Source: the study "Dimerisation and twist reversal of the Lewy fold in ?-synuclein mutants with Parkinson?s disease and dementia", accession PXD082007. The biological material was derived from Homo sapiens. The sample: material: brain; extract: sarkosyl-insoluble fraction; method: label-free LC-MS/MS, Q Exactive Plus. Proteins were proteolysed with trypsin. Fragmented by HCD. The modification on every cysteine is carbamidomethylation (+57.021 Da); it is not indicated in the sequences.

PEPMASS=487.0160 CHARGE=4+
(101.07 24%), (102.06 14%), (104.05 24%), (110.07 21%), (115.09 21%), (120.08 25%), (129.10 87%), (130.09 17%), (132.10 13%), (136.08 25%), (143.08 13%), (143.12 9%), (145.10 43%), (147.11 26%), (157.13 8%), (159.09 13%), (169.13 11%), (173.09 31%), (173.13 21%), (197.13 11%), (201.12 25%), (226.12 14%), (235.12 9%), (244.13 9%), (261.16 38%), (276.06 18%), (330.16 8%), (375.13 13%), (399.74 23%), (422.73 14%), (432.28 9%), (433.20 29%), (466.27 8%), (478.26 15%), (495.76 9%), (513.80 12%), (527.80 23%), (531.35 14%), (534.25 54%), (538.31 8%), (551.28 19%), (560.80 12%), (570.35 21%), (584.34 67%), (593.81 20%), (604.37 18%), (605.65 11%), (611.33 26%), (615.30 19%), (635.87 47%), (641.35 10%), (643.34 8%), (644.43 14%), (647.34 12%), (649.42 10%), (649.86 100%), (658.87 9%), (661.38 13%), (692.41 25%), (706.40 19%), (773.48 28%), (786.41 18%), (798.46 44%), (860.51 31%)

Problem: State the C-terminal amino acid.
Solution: Lysine (K)

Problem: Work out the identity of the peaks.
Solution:
imm Q	101.07
imm M	104.05
y(1)-H2O	129.10
y(1)-NH3	130.09
y(1)	147.11
y(2)-NH3	244.13
y(2)	261.16
y(4)	433.20
b(8)++	478.26
b(9)++	527.80
y(5)	534.25
b(10)++	584.34
y(16)+++	611.33
b(11)-NH3++	641.35
y(6)	647.34
b(11)++	649.86
y(12)++	658.87
b(12)++	706.40

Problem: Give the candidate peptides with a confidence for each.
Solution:
#1 LCRQAGIRVIMITGDNK (secure)